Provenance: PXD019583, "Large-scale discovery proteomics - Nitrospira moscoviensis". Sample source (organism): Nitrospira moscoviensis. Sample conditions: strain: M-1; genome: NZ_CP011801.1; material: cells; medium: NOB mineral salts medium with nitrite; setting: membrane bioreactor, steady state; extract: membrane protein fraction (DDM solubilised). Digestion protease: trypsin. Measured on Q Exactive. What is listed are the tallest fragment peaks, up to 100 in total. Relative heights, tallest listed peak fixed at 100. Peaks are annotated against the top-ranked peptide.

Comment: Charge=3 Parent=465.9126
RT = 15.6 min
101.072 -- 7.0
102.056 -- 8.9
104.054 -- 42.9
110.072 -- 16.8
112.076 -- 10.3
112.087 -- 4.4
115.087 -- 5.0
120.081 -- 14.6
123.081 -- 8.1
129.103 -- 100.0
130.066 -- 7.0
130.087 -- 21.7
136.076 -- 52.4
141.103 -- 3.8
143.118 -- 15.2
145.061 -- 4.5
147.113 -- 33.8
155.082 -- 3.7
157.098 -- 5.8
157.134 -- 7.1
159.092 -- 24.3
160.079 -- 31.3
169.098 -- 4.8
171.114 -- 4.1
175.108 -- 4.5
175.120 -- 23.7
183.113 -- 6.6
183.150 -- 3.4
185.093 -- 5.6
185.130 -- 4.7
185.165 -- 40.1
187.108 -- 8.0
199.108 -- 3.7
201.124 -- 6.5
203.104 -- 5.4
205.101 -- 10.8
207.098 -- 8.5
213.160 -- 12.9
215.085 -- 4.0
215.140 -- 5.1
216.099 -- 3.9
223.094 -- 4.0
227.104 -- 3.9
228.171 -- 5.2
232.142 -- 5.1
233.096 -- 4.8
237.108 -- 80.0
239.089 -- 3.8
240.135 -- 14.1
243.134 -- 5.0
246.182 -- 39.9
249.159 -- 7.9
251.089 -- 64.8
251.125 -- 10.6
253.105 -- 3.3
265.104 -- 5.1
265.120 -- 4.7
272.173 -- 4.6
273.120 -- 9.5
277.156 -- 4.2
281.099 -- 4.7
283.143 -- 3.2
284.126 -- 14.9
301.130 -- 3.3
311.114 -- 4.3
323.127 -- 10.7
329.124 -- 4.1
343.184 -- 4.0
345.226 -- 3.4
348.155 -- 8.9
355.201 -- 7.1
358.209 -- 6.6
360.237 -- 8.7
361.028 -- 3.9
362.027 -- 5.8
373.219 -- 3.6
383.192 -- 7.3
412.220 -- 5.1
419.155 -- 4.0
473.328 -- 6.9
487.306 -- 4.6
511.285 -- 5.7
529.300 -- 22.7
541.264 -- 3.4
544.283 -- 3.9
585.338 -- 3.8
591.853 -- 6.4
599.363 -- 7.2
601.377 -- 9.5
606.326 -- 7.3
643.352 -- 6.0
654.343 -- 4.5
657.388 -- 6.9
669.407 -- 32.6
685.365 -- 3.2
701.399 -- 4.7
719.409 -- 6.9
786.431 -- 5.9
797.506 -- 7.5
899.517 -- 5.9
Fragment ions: {"147.11": "y1 +K", "246.18": "y2 +V", "529.30": "y5 +PAD", "657.39": "y6 +K", "786.43": "y7 +E", "899.52": "y8 +L", "233.10": "b2 +MT", "129.10": "y1-H2O", "130.09": "y1-NH3", "228.17": "y2-H2O", "511.29": "y5-H2O", "215.09": "b2-H2O", "205.10": "a2", "284.13": "internal PAD", "355.20": "internal EKP", "383.19": "internal PADV", "412.22": "internal KPAD", "102.06": "E immonium", "104.05": "M immonium", "136.08": "Y immonium"}
Leading candidate: MTTYLEKPADVK (99%)
Modified residues: none | Chemical formula: C62H102N14O20S | Theoretical neutral mass: 1394.7116 Da | Error: +3.2 ppm | Backbone bonds with an ion: 7 of 11 | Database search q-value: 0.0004 | Source protein: Large ribosomal subunit protein uL13 (rplM, A0A0K2GC42) | Location: 1-12 | Precursor neutral mass: 1394.716 Da